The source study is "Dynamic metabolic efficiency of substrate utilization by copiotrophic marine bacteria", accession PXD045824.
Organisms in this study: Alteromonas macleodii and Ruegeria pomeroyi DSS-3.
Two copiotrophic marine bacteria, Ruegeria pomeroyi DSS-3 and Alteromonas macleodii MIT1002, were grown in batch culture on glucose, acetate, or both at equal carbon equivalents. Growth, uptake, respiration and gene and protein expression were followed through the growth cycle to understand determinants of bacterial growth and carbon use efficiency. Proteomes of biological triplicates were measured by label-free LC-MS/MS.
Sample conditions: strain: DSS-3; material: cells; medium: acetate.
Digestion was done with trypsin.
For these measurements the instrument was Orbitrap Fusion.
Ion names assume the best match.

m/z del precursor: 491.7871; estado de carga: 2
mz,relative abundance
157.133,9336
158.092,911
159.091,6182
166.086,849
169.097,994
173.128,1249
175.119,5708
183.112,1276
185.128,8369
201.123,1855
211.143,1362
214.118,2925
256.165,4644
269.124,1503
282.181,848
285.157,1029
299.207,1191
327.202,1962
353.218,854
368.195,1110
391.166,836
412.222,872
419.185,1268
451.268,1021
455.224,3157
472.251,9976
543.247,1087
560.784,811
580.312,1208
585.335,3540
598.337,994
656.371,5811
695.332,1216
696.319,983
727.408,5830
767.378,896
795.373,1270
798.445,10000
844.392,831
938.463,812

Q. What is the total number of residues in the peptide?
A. It has 10 residues.

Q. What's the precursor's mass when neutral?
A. 981.560 Da [(m/z − 1.00728) × 2].

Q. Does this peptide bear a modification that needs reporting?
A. None to report.

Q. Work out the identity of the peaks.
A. y(1) +R = 175.119, y(4) +PAE = 472.251, y(5) +L = 585.335, y(6) +A = 656.371, y(7) +A = 727.408, y(8) +A = 798.445, b(2) +AL = 185.128, b(3) +A = 256.165, b(4) +A = 327.202, y(1)-NH3 = 158.092, y(4)-NH3 = 455.224, a(2) = 157.133, a(4) = 299.207, int PA = 169.097, int LP = 211.143, int AAA = 214.118, int ALP = 282.181, int AALP = 353.218

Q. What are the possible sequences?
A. ALAAALPAER
Conf.: very strong, 99%